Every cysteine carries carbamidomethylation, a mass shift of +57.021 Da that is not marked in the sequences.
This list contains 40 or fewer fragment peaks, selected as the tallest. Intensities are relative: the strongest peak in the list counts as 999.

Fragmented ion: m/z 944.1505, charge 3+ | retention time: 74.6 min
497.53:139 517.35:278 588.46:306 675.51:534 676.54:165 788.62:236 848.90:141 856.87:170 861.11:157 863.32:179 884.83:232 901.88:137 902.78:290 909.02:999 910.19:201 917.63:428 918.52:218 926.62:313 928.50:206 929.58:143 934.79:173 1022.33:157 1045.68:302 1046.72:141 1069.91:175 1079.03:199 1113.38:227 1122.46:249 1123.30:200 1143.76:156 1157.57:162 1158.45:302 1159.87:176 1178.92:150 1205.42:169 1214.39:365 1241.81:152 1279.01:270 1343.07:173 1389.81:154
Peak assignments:
517.35,y4
588.46,y5 +A
675.51,y6 +S
788.62,y7 +I
917.63,y8 +E
1045.68,y9 +Q
1143.76,y21^2
1022.33,b19^2
1079.03,b20^2 +I
1122.46,b21^2 +S
1157.57,b22^2 +A
1214.39,b23^2 +L
1343.07,b25^2 +QE
1113.38,b21-H2O^2
1205.42,b23-H2O^2
676.54,y6 13C
918.52,y8 13C
Candidate: LESSKPPGDVDM(+15.99)SLSLLQEISALQEK
Reliability: good
Modified residues: oxidation on M12 | Mass error: -0.7 ppm | Intensity explained: 45% | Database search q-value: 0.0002 | Measured neutral mass: 2829.430 Da

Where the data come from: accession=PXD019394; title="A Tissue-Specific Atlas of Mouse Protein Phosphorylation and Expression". The sample under study is from Mus musculus. Peptides were generated by digestion with trypsin. MS/MS on LTQ Orbitrap, fragmentation by CID. Fragment masses are of low resolution, good to about 0.5 m/z.